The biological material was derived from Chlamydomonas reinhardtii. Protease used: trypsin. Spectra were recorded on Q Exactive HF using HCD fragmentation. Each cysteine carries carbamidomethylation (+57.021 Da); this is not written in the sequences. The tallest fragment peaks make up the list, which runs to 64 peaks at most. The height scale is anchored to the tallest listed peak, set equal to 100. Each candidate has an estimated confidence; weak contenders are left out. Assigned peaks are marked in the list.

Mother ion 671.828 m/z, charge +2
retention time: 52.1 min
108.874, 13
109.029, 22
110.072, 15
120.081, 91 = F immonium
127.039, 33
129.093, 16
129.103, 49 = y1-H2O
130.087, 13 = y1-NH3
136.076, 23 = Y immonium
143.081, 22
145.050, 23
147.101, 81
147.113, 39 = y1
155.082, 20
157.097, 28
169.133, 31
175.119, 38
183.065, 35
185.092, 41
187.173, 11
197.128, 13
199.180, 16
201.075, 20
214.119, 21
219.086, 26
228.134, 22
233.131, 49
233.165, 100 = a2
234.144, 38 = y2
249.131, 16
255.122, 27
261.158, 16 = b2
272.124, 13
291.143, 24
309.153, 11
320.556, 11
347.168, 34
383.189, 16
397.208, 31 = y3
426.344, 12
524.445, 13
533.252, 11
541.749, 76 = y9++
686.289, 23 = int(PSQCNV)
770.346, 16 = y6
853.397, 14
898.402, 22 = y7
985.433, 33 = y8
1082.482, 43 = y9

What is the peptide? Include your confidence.
- LFPSQCNVYSK (prob. 99%)